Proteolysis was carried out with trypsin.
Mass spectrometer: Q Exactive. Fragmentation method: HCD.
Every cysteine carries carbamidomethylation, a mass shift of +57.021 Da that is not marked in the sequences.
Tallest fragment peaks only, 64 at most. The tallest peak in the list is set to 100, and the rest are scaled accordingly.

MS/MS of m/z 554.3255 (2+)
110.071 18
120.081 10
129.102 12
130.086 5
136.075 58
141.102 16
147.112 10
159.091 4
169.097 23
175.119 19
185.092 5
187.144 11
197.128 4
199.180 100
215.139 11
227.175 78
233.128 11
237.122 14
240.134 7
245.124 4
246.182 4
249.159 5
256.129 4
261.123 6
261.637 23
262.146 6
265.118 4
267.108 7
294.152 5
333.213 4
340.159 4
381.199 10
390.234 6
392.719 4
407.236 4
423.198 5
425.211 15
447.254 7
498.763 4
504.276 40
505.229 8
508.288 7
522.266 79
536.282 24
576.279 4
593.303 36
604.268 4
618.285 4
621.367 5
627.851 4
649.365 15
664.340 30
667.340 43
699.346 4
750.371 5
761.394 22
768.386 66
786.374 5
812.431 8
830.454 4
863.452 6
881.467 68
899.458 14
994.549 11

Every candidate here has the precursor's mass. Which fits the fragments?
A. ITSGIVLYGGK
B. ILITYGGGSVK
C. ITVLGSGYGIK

B fits best.

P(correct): 99%
Ions assigned: 147.112 [y1] | 246.182 [y2] | 333.213 [y3] | 390.234 [y4] | 447.254 [y5] | 504.276 [y6] | 667.340 [y7] | 768.386 [y8] | 881.467 [y9] | 994.549 [y10] | 227.175 [b2] | 129.102 [y1-H2O] | 130.086 [y1-NH3] | 750.371 [y8-H2O] | 863.452 [y9-H2O] | 199.180 [a2] | 187.144 [internal IT-CO] | 197.128 [internal IT-H2O] | 215.139 [internal IT] | 237.122 [internal TY-CO] | 265.118 [internal TY] | 136.075 [immonium Y]